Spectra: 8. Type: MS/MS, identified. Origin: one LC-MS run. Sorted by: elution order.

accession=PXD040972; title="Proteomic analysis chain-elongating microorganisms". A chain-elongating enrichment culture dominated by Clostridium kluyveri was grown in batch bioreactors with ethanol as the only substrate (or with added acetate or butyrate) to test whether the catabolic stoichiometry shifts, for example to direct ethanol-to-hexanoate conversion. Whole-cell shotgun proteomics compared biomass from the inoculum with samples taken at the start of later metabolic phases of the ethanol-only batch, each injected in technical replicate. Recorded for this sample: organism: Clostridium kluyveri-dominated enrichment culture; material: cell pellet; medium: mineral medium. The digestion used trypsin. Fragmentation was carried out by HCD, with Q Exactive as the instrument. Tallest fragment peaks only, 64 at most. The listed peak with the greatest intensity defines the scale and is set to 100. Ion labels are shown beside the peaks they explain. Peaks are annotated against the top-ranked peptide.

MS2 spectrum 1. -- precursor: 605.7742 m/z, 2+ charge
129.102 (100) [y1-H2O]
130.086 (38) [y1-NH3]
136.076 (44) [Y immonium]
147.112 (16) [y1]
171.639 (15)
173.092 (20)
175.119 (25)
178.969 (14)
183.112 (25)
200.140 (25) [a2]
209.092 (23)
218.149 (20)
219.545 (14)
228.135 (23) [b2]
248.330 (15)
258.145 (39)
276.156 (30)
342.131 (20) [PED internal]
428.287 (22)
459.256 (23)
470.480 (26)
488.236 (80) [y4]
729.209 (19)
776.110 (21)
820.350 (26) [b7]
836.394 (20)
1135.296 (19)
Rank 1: INYSNMPEDK
Match probability: 0.90
Theoretical neutral mass: 1209.5336 Da; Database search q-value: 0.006; Precursor neutral mass: 1209.534 Da; Stretches of unproven order: I1-N2, Y3-M6, E8-D9

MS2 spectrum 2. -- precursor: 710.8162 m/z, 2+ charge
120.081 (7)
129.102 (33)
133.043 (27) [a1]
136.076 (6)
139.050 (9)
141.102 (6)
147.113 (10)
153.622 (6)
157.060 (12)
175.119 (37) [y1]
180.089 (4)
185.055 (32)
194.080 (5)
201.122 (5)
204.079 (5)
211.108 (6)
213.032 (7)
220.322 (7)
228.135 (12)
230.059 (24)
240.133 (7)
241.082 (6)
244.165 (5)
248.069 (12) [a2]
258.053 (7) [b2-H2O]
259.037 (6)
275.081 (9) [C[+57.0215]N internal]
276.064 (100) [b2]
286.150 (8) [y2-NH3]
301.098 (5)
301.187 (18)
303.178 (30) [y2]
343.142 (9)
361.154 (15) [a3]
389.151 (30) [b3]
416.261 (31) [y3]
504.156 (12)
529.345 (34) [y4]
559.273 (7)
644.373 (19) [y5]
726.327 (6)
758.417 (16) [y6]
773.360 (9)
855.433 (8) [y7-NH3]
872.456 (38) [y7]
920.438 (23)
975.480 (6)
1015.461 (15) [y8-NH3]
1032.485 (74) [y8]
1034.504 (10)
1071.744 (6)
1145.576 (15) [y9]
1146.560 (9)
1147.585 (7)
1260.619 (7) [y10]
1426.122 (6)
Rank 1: C[+57.0215]DIC[+57.0215]NNDIIQR
Match probability: 0.99
Theoretical neutral mass: 1419.6235 Da; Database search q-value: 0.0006; Precursor neutral mass: 1419.618 Da; Stretches of unproven order: none

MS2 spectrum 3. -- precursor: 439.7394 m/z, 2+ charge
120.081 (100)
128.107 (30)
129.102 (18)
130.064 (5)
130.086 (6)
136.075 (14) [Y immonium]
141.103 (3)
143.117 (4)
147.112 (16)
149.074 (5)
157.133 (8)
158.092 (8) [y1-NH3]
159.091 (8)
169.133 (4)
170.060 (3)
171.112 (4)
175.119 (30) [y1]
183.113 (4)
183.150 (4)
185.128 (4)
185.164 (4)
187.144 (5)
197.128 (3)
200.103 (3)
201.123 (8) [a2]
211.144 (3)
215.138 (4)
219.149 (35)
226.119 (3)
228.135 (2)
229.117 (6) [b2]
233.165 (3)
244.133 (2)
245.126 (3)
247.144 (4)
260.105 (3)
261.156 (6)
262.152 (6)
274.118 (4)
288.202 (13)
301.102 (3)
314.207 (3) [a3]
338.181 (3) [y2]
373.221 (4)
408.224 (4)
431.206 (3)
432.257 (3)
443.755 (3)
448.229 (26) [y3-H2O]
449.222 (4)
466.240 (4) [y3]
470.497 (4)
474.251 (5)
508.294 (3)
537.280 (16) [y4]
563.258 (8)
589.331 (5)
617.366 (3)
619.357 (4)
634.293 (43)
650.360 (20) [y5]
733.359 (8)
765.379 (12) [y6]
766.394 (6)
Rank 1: IDLAQYR
Match probability: 0.99
Theoretical neutral mass: 877.4658 Da; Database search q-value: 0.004; Precursor neutral mass: 877.464 Da; Stretches of unproven order: none

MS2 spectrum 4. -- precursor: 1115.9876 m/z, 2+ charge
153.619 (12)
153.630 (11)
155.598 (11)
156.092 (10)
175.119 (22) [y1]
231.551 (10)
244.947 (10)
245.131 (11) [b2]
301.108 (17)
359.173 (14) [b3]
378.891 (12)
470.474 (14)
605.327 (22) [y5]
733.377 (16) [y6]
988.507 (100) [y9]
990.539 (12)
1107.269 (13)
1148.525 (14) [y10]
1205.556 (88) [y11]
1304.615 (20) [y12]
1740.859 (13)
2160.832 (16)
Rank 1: LMNFGM[+15.9949]GC[+57.0215]VGC[+57.0215]PSAQSETLR
Match probability: 0.90
Theoretical neutral mass: 2229.9639 Da; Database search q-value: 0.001; Precursor neutral mass: 2229.961 Da; Stretches of unproven order: L1-M2, F4-C8, P12-A14, S16-L19

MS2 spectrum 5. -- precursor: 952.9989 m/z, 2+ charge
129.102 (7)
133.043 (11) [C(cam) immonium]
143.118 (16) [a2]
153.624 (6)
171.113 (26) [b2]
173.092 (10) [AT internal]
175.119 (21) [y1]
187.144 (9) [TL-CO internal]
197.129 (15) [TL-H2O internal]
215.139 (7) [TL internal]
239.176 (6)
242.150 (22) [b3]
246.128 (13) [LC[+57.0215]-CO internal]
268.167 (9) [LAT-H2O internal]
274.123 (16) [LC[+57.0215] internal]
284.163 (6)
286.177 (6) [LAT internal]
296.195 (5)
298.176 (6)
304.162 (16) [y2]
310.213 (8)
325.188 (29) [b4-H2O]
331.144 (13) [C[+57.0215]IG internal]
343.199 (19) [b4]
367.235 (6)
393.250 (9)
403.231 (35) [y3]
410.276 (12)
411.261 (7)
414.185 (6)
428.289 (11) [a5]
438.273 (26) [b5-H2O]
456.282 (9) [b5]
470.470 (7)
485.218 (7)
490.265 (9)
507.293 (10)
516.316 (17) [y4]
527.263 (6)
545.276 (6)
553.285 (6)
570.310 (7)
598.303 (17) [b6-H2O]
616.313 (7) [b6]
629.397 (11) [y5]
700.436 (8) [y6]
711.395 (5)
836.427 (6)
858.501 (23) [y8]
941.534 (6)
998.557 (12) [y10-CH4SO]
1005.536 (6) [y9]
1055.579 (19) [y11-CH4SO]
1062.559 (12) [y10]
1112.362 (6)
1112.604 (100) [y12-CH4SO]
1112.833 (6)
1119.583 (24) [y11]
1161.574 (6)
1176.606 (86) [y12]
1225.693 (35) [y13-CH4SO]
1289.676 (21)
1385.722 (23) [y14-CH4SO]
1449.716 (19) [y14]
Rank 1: GLATLC[+57.0215]IGGGM[+15.9949]GTALIVER
Match probability: 0.99
Theoretical neutral mass: 1903.9860 Da; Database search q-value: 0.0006; Precursor neutral mass: 1903.983 Da; Stretches of unproven order: G1-L2, G12-T13

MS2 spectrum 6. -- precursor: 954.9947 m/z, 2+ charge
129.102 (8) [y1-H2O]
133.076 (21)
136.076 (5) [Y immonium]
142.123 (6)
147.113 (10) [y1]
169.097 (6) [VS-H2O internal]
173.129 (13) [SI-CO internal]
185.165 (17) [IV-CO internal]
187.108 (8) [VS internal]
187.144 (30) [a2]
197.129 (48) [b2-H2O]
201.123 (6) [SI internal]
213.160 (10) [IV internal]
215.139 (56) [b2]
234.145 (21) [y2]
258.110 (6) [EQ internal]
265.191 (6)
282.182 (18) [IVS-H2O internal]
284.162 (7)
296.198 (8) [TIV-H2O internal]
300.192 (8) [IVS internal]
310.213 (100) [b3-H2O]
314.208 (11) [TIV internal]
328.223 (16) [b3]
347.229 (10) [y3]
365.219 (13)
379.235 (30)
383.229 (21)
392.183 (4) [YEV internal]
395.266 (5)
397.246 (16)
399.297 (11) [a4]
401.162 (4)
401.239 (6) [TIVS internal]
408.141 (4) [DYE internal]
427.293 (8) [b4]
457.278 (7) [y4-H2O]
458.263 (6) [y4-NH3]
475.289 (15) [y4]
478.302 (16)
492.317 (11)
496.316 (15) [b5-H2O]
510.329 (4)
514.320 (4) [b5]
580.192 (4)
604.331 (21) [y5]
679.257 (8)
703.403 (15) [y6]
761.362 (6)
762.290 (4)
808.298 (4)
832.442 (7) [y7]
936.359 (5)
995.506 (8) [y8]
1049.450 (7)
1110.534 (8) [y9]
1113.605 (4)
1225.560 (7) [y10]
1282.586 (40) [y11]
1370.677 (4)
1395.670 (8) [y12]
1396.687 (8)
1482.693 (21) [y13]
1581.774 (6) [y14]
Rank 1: ITIVSIGDDYEVEQISK
Match probability: 0.99
Theoretical neutral mass: 1907.9728 Da; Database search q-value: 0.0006; Precursor neutral mass: 1907.975 Da; Stretches of unproven order: I1-T2

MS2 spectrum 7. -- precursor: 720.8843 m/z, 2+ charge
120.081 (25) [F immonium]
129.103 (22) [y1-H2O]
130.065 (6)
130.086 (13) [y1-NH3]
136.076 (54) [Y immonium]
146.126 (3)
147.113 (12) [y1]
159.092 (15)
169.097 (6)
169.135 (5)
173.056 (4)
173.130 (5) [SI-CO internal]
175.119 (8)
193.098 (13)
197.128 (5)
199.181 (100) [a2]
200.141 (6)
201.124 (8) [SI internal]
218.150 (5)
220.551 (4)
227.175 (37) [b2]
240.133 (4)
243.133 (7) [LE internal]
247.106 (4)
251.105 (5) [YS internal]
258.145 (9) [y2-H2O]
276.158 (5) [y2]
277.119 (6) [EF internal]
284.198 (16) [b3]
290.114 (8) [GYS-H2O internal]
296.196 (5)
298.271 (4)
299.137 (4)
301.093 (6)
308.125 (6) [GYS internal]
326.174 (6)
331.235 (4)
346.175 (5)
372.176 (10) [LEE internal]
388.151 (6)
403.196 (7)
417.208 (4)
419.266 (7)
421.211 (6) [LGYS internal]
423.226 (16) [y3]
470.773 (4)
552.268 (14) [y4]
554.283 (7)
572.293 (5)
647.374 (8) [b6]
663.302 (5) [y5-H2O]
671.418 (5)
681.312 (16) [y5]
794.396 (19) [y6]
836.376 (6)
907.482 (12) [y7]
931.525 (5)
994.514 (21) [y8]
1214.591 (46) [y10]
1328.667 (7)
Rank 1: ILGYSILEEFEK
Match probability: 0.99
Theoretical neutral mass: 1439.7548 Da; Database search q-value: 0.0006; Precursor neutral mass: 1439.754 Da; Stretches of unproven order: none

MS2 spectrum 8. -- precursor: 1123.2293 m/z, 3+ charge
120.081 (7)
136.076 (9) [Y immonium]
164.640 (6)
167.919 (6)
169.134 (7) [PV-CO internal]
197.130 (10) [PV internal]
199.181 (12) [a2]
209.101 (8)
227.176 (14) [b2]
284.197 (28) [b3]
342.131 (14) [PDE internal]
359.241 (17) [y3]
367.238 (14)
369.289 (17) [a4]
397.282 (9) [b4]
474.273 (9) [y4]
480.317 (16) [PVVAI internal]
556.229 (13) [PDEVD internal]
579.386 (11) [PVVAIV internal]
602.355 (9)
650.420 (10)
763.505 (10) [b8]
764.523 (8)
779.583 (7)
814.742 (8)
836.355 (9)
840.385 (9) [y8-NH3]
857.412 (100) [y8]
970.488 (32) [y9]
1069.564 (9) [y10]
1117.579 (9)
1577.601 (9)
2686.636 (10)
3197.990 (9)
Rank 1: ILGIPVVAIVDTNC[+57.0215]DPDEVDYVIPGNDDAIR
Match probability: 0.90
Theoretical neutral mass: 3366.6653 Da; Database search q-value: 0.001; Precursor neutral mass: 3366.666 Da; Stretches of unproven order: P5-A8, I9-Y21, P24-D27, A29-R31